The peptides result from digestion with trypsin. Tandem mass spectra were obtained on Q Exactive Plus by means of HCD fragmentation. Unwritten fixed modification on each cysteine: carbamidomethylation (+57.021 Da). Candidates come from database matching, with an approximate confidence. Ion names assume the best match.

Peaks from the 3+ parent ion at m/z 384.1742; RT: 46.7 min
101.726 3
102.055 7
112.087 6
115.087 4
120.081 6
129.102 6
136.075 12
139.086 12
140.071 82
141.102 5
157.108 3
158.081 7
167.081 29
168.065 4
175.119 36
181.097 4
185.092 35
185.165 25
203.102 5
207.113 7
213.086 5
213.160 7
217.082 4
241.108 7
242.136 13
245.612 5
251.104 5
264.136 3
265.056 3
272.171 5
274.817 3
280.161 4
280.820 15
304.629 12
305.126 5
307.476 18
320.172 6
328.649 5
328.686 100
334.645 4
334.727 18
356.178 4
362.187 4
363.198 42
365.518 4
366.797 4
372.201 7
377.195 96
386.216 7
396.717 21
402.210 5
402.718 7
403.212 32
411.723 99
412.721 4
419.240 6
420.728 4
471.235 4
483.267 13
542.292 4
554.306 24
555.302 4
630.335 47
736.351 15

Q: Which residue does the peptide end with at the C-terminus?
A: That is arginine (R).

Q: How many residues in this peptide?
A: Its length is 9 residues.

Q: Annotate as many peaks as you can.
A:
102.055  a1
112.087  R-NH3 immonium
157.108  y1-H2O
175.119  y1
203.102  a2
213.086  b2-H2O
280.161  y4++
307.476  y7+++
320.172  y5-NH3++
328.686  y5++
363.198  y6-H3PO4++
403.212  y3
411.723  y7-H3PO4++
542.292  y4-NH3

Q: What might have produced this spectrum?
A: ETPS[Phospho]PRPMR
Confidence: fairly high
Runners-up: ET[Phospho]PSPRPMR - very low